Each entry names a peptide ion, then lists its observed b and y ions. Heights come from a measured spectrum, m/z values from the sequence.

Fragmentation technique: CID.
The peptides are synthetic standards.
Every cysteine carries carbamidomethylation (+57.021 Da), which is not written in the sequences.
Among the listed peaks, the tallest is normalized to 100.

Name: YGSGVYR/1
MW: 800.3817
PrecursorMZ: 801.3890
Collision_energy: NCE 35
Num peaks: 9
308.124 14 b3
338.182 30 y2
365.146 30 b4
437.251 16 y3
464.214 100 b5
494.272 37 y4
581.304 88 y5
627.277 32 b6
638.326 29 y6

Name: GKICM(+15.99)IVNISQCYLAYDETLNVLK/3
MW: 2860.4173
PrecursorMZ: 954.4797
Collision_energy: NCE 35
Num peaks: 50
344.224 2 y6^2
359.265 9 y3
360.183 2 b6^2
408.745 2 y7^2
459.238 2 b4
473.308 33 y4
523.280 1 b9^2
547.790 2 y9^2
566.796 4 b10^2
583.309 3 y10^2
586.392 13 y5
606.274 5 b5
630.826 7 b11^2
639.851 4 y11^2
687.440 17 y6
710.841 15 b12^2
719.358 12 b6
721.382 4 y12^2
792.373 40 b13^2
801.398 7 y13^2
816.483 22 y7
818.426 19 b7
848.915 95 b14^2
865.427 17 y14^2
884.433 100 b15^2
908.943 20 y15^2
931.509 60 y8
932.469 56 b8
965.485 1 y16^2
1022.506 9 y17^2
1023.478 27 b17^2
1045.553 21 b9
1088.000 11 b18^2
1094.573 95 y9
1128.583 2 y19^2
1132.585 7 b10
1165.610 79 y10
1195.065 64 b20^2
1202.100 3 y20^2
1252.087 13 b21^2
1260.644 4 b11
1278.694 22 y11
1282.116 5 y21^2
1301.621 19 b22^2
1338.658 1 y22^2
1358.163 78 b23^2
1420.675 4 b12
1441.757 6 y12
1583.738 2 b13
1601.788 2 y13

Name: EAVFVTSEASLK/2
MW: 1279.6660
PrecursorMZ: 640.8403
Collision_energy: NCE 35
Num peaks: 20
201.087 4 b2
300.155 8 b3
347.229 8 y3
418.266 6 y4
447.224 8 b4
491.266 10 y9^2
540.800 10 y10^2
546.292 17 b5
547.309 21 y5
576.319 8 y11^2
634.341 35 y6
647.340 4 b6
734.372 4 b7
735.388 100 y7
834.457 40 y8
863.415 8 b8
934.452 6 b9
981.525 40 y9
1021.484 2 b10
1080.594 6 y10

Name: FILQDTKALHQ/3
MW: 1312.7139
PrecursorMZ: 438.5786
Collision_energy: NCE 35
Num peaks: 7
234.632 2 y4^2
261.160 7 b2
349.203 9 y6^2
470.746 3 y8^2
527.288 100 y9^2
584.330 8 b10^2
617.329 3 b5

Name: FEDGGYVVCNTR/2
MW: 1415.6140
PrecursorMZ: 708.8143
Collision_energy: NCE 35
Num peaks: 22
276.167 6 y2
277.118 11 b2
390.210 9 y3
392.145 9 b3
449.167 2 b4
506.188 4 b5
550.240 78 y4
570.759 7 y10^2
635.280 4 y11^2
649.309 100 y5
669.251 35 b6
748.377 80 y6
768.320 39 b7
867.388 32 b8
911.440 23 y7
968.462 11 y8
1025.483 23 y9
1027.419 7 b9
1140.510 57 y10
1141.462 17 b10
1242.510 4 b11
1269.553 2 y11

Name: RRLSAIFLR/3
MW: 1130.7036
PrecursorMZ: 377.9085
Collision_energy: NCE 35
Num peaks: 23
157.108 9 b2^2
175.119 39 y1
213.650 2 b3^2
218.139 8 y3^2
257.166 8 b4^2
274.681 8 y4^2
288.203 24 y2
292.685 8 b5^2
313.210 3 b2
349.227 21 b6^2
410.258 4 y7^2
422.761 100 b7^2
435.271 78 y3
479.303 70 b8^2
488.309 28 y8^2
513.326 2 b4
548.355 20 y4
584.363 1 b5
619.393 11 y5
697.447 2 b6
706.425 5 y6
819.509 5 y7
844.515 6 b7

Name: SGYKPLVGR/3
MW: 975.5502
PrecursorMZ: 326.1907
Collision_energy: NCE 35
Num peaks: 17
145.061 28 b2
166.108 13 y3^2
175.119 8 y1
232.140 73 y2
267.140 3 b5^2
271.176 8 y5^2
308.124 5 b3
331.209 46 y3
335.224 9 y6^2
373.216 14 b7^2
416.756 100 y7^2
436.219 3 b4
444.293 6 y4
445.266 66 y8^2
533.272 4 b5
541.346 25 y5
646.356 20 b6

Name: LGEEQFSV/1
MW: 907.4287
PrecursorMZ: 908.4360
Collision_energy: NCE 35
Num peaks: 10
300.155 10 b3
352.187 4 y3
429.198 27 b4
480.245 12 y4
557.257 49 b5
609.288 12 y5
704.325 100 b6
738.330 6 y6
791.357 70 b7
795.352 2 y7

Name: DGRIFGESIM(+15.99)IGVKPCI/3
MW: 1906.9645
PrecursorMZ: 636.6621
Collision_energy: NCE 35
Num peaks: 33
292.133 1 y2
329.157 1 b3
388.190 1 b7^2
389.185 20 y3
393.731 7 y7^2
431.706 3 b8^2
442.241 4 b4
467.248 34 y8^2
488.248 9 b9^2
517.280 36 y4
523.790 8 y9^2
561.766 64 b10^2
567.307 10 y10^2
589.309 7 b5
616.349 35 y5
618.308 49 b11^2
646.819 27 b12^2
660.339 6 y12^2
673.370 100 y6
696.353 53 b13^2
733.873 5 y13^2
760.401 18 b14^2
775.373 13 b7
786.454 43 y7
790.415 2 y14^2
808.927 3 b15^2
862.405 10 b8
888.942 48 b16^2
933.490 24 y8
975.489 29 b9
1122.525 11 b10
1235.609 1 b11
1391.699 5 b13

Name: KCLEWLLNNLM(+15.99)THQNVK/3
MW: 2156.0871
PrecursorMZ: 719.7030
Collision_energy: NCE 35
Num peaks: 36
246.181 2 y2
313.174 3 y5^2
360.224 3 y3
363.698 2 y6^2
402.217 2 b3
437.216 3 y7^2
472.257 2 b7^2
488.283 7 y4
493.758 5 y8^2
529.279 3 b8^2
531.260 5 b4
550.779 5 y9^2
586.300 8 b9^2
607.801 16 y10^2
625.342 8 y5
642.842 10 b10^2
664.343 13 y11^2
726.389 8 y6
766.884 2 b12^2
813.925 11 y13^2
830.423 13 b6
835.413 7 b13^2
873.425 20 y7
878.446 13 y14^2
899.442 10 b14^2
934.988 38 y15^2
943.507 10 b7
956.464 10 b15^2
986.509 5 y8
1005.998 38 b16^2
1015.003 100 y16^2
1057.550 5 b8
1100.552 5 y9
1171.593 5 b9
1214.595 5 y10
1284.677 2 b10

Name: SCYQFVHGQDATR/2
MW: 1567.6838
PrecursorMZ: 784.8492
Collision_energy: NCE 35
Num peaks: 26
248.070 4 b2
276.167 3 y2
347.204 28 y3
392.688 3 y7^2
411.133 5 b3
462.231 9 y4
539.192 12 b4
579.786 6 y10^2
590.289 11 y5
611.751 3 b10^2
647.311 100 y6
661.318 43 y11^2
686.260 21 b5
697.793 1 b12^2
741.333 16 y12^2
784.370 1 y7
883.438 60 y8
922.388 43 b7
979.409 11 b8
1030.506 56 y9
1107.468 8 b9
1158.565 9 y10
1222.495 32 b10
1293.532 7 b11
1321.628 12 y11
1394.579 6 b12